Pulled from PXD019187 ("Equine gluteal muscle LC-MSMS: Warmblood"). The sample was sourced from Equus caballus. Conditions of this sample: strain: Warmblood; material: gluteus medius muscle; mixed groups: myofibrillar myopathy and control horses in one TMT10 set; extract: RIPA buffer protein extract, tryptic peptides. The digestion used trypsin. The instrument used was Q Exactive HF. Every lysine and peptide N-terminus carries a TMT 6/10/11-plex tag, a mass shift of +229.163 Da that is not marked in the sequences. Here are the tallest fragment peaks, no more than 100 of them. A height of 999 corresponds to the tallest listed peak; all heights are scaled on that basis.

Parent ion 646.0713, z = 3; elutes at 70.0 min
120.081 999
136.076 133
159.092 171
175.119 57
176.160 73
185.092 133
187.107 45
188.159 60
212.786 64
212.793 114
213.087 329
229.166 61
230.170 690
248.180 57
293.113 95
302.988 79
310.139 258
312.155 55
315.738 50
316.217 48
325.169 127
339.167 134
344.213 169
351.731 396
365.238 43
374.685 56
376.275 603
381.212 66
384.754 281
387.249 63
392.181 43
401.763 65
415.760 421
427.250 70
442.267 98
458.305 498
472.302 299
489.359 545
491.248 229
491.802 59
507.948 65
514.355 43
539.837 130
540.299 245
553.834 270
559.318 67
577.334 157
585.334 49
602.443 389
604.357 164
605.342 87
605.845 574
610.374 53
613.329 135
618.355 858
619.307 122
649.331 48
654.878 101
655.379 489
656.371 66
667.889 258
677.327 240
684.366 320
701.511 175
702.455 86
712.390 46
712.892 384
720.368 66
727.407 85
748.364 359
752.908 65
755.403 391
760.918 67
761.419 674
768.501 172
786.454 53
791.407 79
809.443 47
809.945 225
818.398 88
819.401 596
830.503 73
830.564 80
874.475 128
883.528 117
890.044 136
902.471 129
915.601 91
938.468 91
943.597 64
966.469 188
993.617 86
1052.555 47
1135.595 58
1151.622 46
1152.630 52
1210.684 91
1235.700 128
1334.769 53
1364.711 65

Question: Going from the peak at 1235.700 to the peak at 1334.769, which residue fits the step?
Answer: The separation is 99.069, consistent with valine (V) at residue mass 99.068.

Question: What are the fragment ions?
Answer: 376.275 -> y(1) +K; 489.359 -> y(2) +L; 602.443 -> y(3) +I; 701.511 -> y(4) +V; 993.617 -> y(6) +YE; 702.455 -> b(2) +KD; 351.731 -> b(2)^2; 387.249 -> b(3)^2 +A; 415.760 -> b(4)^2 +G; 943.597 -> b(5) +I; 472.302 -> b(5)^2; 553.834 -> b(6)^2 +Y; 1235.700 -> b(7) +E; 618.355 -> b(7)^2; 1334.769 -> b(8) +V; 667.889 -> b(8)^2; 915.601 -> a(5); 392.181 -> internal-YEV; 136.076 -> Imm-Y; 230.170 -> intact tag

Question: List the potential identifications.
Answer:
- KDAGIYEVILK | 0.99

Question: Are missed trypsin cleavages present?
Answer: 1 altogether: after K1.